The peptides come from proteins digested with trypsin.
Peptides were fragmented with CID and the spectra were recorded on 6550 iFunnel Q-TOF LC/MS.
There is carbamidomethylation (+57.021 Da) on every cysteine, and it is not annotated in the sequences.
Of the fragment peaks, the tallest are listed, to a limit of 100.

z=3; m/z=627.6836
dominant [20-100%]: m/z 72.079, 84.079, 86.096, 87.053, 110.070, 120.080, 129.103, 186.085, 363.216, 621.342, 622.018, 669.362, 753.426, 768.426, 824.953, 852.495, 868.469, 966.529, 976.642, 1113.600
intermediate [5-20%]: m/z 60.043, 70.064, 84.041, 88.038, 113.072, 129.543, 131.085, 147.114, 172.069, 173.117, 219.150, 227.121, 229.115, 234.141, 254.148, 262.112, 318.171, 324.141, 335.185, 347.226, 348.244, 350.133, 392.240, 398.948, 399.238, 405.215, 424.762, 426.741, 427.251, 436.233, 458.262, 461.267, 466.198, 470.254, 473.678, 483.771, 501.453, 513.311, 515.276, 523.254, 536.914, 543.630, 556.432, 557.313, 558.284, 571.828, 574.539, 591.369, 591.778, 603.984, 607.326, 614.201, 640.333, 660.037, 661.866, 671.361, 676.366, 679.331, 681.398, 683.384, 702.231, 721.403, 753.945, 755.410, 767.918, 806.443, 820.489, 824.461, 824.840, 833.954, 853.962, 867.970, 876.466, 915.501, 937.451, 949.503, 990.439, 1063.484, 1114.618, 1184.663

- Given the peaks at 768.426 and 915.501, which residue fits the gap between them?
  The observed gap, 147.075, agrees with the residue mass of phenylalanine (F), 147.068.

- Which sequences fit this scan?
  1. ASIRPDIVNFVHANISK 99%

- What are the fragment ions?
  immonium L/I at 86.096 | immonium F at 120.080 | immonium V at 72.079 | y(6) at 669.362 | parent-NH3+++ at 622.018 | y(1)-H2O at 129.103 | b(8) at 852.495 | b(9) at 966.529 | b(10) at 1113.600 | immonium H at 110.070 | b(7) at 753.426 | y(7) at 768.426 | y(11)++ at 621.342 | AN internal at 186.085 | b(9)++ at 483.771 | y(4) at 461.267 | y(8)++ at 458.262 | b(6) at 640.333 | y(3) at 347.226 | b(10)++ at 557.313 | b(15)++ at 824.461 | DI internal at 229.115 | immonium P at 70.064 | immonium S at 60.043 | b(9)-NH3 at 949.503 | y(1) at 147.114 | y(2) at 234.141 | immonium D at 88.038 | y(9)++ at 515.276 | b(3)-H2O at 254.148 | y(8) at 915.501 | b(14)++ at 767.918 | b(16)++ at 867.970 | y(6)++ at 335.185

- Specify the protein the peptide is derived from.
  60S ribosomal protein L4 (L484_003849, W9S2S7, Morus notabilis), residues 36 to 52.

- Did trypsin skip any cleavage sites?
  Zero.